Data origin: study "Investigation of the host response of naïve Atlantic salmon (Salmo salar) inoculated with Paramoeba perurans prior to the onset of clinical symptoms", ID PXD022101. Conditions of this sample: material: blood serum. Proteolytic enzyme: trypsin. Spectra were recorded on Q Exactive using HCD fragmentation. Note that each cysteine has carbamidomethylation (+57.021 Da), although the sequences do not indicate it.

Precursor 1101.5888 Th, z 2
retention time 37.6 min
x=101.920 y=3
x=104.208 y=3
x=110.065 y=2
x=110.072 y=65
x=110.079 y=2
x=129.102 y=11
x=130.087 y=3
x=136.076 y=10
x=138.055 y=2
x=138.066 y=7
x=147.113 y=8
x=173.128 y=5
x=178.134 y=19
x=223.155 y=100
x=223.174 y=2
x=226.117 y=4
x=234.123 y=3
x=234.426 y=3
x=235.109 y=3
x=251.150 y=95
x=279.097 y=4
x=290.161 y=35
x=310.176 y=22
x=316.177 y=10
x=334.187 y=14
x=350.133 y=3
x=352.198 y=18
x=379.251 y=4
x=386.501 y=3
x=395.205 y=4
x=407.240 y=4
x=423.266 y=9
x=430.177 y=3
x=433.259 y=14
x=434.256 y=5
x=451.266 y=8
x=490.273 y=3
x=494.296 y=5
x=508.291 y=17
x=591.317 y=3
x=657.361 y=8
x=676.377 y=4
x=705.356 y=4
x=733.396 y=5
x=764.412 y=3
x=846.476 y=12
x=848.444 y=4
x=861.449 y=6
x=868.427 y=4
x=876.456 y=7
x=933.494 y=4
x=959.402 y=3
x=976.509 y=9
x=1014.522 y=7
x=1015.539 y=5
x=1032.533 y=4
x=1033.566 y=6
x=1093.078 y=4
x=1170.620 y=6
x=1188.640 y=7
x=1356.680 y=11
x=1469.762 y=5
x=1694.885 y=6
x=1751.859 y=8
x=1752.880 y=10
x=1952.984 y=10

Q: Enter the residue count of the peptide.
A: Residues: 20.

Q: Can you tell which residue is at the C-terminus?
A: Lysine, i.e. K.

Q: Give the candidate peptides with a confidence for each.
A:
* HITVGPAGIWGVNKDYAIYK (confidence 0.99)

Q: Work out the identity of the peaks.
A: 223.155 (a2+), 251.150 (b2+), 110.072 (imm H), 310.176 (y2+), 352.198 (b3+), 508.291 (b5+), 334.187 (b3-H2O+), 433.259 (b4-H2O+), 846.476 (b9+), 129.102 (y1-H2O+), 1356.680 (y11+), 136.076 (imm Y), 423.266 (y3+), 976.509 (y18++), 451.266 (b4+), 147.113 (y1+), 657.361 (y5+), 1188.640 (b12+), 876.456 (y16++), 1014.522 (y8+), 1170.620 (y10+), 1694.885 (y15+), 733.396 (b8+), 494.296 (y4+), 1469.762 (y12+), 226.117 (internal GPA), 279.097 (internal DY), 1093.078 (precursor-NH3++), 676.377 (b7+), 350.133 (internal DYA), 235.109 (internal YA), 490.273 (b5-H2O+), 764.412 (b15-H2O++), 130.087 (y1-NH3+)

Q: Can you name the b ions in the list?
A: b2, b3, b4, b5, b7, b8, b9 and b12.

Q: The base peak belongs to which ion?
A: m/z 223.155, ion a2+, the first 2 residues (HI), charge 1+, minus CO.

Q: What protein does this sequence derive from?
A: Fish-egg lectin (LOC106593762, A0A1S3QLI1), residues 83 to 102 (other genes whose proteins hold it: 3).

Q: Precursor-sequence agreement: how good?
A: The m/z should be 1101.5889 in theory, so the error is -0.1 ppm.